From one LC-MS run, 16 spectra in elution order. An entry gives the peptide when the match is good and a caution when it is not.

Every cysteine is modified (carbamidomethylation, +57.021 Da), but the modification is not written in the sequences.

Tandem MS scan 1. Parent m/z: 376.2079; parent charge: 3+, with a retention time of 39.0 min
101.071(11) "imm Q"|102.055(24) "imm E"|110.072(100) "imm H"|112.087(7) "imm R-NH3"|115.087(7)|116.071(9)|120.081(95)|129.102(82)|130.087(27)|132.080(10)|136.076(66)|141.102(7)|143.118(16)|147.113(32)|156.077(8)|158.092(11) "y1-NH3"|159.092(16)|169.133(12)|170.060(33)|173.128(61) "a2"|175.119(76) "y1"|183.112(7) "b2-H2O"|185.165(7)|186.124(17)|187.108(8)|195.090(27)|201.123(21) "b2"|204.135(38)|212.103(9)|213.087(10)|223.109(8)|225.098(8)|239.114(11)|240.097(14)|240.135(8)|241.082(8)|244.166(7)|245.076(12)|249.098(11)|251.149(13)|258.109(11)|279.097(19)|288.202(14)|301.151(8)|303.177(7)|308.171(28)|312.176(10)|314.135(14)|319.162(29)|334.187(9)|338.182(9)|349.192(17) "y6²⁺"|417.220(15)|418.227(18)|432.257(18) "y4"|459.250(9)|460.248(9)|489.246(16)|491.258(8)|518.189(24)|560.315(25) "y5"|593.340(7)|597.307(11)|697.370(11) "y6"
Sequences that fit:
1. SLVEHQLGSR picked at isotope +1	0.98

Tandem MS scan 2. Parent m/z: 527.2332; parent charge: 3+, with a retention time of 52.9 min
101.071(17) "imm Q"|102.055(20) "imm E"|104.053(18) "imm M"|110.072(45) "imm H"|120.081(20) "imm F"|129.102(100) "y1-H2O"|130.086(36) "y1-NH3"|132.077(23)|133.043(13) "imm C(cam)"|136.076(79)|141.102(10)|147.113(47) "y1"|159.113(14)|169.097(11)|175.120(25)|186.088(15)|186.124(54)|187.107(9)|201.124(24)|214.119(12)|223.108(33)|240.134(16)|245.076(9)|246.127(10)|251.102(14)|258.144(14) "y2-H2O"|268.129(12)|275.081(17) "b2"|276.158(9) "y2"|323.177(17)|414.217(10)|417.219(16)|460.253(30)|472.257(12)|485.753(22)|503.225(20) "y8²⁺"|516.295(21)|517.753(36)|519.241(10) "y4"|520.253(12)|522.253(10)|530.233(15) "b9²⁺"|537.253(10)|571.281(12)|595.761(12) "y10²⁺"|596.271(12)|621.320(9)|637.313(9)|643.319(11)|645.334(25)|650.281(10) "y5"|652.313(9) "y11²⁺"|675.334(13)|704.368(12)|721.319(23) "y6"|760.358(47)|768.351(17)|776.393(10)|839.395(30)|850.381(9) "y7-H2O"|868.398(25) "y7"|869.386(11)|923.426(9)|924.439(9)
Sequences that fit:
1. NCIGQHFAMNEEK picked at isotope +2	0.99

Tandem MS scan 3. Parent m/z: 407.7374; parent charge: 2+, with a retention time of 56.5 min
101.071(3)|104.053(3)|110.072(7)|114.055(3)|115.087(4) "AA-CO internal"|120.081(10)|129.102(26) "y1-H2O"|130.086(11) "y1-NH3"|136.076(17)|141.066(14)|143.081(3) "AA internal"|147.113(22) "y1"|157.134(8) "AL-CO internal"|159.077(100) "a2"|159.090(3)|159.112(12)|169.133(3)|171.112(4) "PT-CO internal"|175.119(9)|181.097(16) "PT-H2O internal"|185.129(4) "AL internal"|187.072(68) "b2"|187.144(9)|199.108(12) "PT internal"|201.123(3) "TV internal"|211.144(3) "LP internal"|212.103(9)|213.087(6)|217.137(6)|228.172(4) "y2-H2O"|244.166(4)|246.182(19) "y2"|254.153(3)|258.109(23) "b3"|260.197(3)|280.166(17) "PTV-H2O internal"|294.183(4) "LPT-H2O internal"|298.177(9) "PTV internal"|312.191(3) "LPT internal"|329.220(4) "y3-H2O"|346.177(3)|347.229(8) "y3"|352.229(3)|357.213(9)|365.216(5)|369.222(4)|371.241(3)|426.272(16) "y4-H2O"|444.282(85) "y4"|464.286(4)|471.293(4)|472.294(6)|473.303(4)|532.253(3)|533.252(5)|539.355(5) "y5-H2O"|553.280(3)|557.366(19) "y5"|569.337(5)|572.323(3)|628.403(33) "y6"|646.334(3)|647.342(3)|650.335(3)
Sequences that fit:
1. DAALPTVK	0.99

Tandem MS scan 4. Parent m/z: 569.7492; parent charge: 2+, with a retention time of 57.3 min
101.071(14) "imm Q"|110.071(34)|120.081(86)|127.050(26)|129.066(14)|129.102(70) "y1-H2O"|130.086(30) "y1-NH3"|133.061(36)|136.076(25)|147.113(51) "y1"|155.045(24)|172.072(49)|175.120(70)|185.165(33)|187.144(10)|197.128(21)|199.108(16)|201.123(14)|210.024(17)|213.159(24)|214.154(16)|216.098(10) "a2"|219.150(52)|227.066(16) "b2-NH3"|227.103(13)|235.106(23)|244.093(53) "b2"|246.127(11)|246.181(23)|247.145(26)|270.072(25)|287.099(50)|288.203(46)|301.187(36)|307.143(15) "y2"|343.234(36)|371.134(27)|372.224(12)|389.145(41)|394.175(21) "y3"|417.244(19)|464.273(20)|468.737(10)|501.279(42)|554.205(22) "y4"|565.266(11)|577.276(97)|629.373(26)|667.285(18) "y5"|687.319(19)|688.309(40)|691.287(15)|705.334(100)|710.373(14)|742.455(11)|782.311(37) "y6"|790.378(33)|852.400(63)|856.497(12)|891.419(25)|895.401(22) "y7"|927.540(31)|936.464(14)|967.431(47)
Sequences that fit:
1. DQIDLCSCK	0.90

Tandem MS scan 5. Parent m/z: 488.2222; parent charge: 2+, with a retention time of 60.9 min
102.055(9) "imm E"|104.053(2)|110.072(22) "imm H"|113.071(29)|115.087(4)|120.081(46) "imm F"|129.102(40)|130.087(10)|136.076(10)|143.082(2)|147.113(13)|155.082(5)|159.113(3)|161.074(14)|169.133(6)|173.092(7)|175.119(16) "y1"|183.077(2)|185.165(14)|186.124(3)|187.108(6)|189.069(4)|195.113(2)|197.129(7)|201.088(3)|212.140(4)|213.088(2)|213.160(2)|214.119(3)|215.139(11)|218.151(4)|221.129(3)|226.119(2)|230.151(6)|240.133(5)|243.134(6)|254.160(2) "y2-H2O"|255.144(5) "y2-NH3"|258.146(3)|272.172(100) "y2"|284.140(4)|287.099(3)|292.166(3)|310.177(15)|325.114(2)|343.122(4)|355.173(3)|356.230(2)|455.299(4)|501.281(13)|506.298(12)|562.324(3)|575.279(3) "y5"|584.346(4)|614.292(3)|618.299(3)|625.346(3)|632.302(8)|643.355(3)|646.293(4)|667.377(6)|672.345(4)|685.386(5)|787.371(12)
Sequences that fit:
1. HDFSSEPR picked at isotope +1	0.30

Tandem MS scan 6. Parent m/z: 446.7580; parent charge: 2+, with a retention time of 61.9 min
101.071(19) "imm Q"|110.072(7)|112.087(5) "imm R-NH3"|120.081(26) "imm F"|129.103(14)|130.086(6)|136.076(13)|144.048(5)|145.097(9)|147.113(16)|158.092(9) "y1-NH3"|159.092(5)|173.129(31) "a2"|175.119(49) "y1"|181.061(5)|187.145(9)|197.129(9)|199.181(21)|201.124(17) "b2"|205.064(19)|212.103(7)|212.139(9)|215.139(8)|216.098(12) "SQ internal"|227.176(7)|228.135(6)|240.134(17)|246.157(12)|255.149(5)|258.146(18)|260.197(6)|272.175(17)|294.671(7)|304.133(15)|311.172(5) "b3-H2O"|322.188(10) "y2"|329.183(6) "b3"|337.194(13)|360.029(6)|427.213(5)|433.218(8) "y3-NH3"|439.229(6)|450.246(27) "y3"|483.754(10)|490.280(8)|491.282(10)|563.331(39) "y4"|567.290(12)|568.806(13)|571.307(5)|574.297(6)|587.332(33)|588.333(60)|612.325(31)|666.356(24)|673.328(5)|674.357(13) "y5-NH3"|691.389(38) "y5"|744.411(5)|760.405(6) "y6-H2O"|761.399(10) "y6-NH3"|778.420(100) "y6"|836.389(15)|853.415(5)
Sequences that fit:
1. ISQIQFR picked at isotope +1	0.99

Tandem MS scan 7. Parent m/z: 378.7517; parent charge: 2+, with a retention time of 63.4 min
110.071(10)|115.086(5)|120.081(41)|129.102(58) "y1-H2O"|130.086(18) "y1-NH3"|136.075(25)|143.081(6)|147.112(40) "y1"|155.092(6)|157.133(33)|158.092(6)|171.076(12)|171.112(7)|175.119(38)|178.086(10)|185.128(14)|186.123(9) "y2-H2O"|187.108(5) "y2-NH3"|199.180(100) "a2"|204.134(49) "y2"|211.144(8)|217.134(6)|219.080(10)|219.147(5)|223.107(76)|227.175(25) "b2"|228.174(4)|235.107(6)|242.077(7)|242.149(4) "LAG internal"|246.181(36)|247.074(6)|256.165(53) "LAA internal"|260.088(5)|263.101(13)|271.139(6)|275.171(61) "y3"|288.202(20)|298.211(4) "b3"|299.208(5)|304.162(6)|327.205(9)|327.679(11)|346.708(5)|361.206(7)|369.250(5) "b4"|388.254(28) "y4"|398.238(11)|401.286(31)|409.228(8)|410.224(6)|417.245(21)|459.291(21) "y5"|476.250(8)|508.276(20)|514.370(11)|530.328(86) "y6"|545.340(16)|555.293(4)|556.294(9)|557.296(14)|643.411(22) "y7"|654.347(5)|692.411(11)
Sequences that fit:
1. LLAALAGK	0.99

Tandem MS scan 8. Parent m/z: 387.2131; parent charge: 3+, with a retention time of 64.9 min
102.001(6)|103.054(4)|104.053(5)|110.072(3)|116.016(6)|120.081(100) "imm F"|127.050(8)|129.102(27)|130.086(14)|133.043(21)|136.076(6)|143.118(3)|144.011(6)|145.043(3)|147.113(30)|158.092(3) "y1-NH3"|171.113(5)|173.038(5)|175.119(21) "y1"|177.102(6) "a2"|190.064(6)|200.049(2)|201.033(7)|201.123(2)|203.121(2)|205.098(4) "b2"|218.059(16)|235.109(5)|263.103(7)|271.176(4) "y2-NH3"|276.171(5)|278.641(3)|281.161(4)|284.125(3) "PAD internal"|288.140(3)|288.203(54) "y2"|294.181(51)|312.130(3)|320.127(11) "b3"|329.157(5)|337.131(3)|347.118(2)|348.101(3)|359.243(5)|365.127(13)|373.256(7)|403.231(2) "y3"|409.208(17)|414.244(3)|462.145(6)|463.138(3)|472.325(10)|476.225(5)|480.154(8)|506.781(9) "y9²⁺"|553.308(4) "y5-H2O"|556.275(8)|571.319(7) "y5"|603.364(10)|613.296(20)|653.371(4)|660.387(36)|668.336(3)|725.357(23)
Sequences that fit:
1. FGDR[Methyl]VPADIR	0.40
2. FGD[Methyl]RVPADIR	0.40

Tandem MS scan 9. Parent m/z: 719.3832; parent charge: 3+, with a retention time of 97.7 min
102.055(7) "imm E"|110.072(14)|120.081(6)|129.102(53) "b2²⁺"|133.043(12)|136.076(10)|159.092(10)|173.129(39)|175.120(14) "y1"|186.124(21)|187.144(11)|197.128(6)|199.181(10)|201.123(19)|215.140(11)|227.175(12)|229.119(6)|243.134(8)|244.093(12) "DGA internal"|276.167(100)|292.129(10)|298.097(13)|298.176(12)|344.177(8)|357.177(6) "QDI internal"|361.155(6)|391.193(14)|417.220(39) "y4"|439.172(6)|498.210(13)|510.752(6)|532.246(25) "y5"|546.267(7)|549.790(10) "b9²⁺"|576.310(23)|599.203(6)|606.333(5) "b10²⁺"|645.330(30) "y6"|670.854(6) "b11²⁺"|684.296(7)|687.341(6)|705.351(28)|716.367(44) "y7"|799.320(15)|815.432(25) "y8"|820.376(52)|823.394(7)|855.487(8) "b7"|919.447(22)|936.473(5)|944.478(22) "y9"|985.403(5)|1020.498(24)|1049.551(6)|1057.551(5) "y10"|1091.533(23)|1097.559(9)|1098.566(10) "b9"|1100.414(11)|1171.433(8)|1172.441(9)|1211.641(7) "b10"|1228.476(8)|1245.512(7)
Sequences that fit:
1. KKLEQDINELEVALDGANR picked at isotope +1	0.99

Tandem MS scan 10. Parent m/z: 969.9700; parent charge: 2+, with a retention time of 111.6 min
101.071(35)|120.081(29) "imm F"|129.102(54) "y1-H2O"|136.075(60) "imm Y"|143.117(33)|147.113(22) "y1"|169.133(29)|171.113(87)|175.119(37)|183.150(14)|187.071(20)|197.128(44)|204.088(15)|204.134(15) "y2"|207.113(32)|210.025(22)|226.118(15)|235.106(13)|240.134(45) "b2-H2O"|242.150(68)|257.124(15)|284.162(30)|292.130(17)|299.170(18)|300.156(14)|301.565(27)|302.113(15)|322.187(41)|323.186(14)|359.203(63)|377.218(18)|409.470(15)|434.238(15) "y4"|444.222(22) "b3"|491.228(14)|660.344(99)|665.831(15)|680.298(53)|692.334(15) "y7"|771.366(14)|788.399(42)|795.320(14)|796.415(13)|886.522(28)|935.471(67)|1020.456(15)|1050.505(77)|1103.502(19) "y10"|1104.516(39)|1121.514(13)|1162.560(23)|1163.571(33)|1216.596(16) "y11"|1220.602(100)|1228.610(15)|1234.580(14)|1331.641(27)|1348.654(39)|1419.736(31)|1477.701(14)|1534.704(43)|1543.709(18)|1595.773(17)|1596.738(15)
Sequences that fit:
1. EKWDYIFYTGNSMVGK picked at isotope +1	0.65

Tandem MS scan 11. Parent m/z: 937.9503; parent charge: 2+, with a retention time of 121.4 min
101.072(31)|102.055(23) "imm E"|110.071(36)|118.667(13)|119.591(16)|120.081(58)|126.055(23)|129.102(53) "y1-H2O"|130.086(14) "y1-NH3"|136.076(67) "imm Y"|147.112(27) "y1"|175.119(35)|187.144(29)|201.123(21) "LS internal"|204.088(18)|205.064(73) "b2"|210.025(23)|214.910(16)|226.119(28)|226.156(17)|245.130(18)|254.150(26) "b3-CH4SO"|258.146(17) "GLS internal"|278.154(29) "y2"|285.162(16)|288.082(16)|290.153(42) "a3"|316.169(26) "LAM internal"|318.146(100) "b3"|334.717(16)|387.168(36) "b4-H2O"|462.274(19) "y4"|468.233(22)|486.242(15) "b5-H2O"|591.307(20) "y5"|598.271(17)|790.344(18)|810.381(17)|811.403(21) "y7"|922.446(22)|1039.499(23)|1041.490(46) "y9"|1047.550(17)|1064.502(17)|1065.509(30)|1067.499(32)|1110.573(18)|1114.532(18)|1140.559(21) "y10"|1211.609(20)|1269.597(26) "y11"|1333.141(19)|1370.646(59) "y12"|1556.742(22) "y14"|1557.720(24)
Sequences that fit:
1. M[Oxidation]GLSVTEVTEGYELAMK picked at isotope +1	0.99

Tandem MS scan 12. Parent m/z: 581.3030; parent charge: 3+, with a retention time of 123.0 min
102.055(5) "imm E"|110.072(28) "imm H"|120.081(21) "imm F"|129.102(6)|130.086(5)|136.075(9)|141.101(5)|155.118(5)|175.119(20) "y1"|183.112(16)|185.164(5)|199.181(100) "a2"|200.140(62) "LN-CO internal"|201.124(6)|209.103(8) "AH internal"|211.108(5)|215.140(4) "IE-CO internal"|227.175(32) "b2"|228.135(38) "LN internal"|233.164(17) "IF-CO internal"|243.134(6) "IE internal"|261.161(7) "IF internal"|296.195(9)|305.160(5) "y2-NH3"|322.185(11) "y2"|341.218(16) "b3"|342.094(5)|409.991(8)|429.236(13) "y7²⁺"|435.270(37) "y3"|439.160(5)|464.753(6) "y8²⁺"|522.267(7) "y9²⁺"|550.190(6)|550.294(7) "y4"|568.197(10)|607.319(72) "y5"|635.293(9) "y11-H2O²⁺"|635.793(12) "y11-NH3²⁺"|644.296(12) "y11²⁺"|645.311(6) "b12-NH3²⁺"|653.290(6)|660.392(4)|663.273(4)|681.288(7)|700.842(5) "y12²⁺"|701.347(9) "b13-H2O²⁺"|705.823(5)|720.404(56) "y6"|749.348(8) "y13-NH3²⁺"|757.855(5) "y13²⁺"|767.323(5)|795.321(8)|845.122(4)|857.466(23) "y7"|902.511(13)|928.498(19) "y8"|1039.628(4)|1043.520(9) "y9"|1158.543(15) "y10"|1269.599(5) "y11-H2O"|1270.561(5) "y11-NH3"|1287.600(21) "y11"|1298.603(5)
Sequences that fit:
1. LLNIEDDAHIGDIFR picked at isotope +1	0.99

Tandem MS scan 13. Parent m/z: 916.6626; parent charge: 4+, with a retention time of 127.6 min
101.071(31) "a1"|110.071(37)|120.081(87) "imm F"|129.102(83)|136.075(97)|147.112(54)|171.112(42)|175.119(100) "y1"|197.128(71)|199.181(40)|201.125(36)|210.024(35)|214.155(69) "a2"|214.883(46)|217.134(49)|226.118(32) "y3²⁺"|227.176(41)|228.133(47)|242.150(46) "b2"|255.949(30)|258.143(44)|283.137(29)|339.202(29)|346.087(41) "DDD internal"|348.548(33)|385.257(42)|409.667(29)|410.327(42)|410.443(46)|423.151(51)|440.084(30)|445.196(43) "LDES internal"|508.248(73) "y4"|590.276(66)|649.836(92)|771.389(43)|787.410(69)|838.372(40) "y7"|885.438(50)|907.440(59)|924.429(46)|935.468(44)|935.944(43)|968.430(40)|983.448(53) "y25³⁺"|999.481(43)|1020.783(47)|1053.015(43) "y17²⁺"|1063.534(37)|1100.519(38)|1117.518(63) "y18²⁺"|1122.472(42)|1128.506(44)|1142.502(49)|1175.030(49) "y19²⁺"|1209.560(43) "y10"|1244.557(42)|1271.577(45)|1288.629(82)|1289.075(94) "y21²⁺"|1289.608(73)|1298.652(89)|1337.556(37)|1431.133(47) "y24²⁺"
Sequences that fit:
1. QIDDDESGNIDLDESKEFFKEELQ[Deamidated]NTDGFER	0.65
2. QIDDDESGNIDLDESKEFFKEELQNTDGFER picked at isotope +1	0.15

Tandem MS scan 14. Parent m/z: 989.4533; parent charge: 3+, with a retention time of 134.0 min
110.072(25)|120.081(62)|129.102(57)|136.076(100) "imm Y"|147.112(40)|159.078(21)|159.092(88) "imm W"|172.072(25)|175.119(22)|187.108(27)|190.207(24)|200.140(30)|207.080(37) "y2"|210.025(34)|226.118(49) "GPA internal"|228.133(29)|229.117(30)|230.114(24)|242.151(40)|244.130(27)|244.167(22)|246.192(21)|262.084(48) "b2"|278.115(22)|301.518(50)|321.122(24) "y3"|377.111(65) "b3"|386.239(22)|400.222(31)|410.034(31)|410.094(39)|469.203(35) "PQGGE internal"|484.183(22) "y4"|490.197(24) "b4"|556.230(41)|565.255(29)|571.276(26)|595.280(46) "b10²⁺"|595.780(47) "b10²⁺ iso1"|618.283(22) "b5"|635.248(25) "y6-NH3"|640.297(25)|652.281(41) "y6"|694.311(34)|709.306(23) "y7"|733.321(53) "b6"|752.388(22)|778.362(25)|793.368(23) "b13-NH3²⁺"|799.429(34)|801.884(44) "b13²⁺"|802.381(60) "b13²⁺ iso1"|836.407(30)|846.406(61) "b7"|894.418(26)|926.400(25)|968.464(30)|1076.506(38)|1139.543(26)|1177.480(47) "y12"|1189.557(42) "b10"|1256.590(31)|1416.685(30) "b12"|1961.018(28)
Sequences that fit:
1. TCDIKDITQNINWVSPQGGEGPAYNGM picked at isotope +1	0.98

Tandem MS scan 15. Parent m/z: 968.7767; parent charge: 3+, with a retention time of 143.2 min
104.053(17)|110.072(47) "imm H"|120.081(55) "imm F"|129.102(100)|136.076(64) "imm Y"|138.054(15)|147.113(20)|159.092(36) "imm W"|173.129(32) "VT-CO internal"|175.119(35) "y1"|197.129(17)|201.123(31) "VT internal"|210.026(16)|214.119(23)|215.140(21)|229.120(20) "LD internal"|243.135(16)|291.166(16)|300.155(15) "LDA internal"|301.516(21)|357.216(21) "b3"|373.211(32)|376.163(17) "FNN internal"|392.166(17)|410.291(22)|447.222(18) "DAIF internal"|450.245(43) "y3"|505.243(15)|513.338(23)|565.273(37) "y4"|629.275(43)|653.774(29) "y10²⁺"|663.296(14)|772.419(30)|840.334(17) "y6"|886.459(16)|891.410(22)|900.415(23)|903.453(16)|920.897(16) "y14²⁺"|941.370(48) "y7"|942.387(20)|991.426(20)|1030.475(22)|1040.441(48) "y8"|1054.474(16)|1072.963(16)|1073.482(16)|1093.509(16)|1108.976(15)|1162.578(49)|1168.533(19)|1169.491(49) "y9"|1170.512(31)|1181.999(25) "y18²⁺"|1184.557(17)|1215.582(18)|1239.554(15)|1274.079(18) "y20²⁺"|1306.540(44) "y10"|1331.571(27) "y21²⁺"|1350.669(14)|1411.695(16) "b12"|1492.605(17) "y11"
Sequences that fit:
1. KLDAIFNNFGQYWHEVTCDDQFR picked at isotope +1	0.99

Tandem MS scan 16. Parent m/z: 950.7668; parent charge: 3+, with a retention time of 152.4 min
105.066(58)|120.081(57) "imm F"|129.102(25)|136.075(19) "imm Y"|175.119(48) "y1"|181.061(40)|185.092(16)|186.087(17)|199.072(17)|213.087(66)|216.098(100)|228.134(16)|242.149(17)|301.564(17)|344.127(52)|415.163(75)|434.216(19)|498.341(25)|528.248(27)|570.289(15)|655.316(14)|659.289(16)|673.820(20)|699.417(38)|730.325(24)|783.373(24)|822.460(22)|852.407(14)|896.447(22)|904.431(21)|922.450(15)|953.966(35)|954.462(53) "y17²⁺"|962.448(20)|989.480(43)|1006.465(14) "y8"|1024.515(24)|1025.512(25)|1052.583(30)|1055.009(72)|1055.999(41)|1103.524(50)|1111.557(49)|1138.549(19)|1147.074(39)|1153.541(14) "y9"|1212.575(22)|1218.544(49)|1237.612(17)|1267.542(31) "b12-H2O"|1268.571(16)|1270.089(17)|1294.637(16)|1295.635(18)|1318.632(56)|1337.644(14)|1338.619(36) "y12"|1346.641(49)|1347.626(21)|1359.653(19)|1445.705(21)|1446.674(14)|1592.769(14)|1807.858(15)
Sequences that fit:
1. FTGP[Oxidation]GGFFDPDMILAGGFGMSHYQQR picked at isotope +1	0.45
2. FTGPGGFFDPDM[Oxidation]ILAGGFGMSHYQQR picked at isotope +1	0.15

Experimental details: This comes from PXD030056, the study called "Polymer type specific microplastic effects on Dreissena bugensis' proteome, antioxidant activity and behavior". The sample comes from Dreissena rostriformis bugensis. Quagga mussels (Dreissena bugensis) were exposed for nine days to microplastic particles of polyamide, polyethylene terephthalate, polystyrene or polylactic acid, or to ground mussel shell as a natural particle control. Behaviour, antioxidant enzyme activity and the digestive gland proteome were compared between exposure groups. Recorded for this sample: material: digestive gland. The digestion used trypsin. Instrument of acquisition: Q Exactive HF-X.